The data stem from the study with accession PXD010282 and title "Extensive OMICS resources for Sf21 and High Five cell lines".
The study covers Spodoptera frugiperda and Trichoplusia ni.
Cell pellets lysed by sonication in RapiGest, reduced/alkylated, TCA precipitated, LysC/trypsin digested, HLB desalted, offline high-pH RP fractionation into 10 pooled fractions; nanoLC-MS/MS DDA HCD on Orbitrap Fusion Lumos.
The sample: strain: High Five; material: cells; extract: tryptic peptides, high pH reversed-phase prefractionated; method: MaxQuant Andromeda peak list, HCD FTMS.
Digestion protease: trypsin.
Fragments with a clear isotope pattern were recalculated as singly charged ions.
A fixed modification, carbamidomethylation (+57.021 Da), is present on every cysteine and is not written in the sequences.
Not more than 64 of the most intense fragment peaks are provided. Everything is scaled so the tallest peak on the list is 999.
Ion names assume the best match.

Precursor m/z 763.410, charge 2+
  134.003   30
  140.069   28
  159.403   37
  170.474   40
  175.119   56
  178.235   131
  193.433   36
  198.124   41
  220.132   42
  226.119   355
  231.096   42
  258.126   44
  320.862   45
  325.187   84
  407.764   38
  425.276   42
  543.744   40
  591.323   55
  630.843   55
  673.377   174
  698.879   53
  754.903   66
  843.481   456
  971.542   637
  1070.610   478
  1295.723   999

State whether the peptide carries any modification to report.
No, there is none to report.

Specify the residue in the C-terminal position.
R, that is, arginine.

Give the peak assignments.
y1 +R 175.119
y5 673.377
y7 +GL 843.481
y8 +Q 971.542
y9 +V 1070.610
y11 +PQ 1295.723
y12^2 +T 698.879
b2 +ET 231.096
y10-NH3^2 591.323
precursor-NH3^2 754.903
int(PQ-CO) 198.124
int(PQ) 226.119
int(PQV) 325.187

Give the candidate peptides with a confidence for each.
1. ETPQVQGLHTFIR [99%]

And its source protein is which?
Uridine kinase (LOC118272745, A0A9R0DLR8, Spodoptera frugiperda), residues 347 to 359; the same sequence is also encoded elsewhere (other genes: 1).

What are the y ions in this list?
y1, y5, y7, y8, y9, y11 and y12.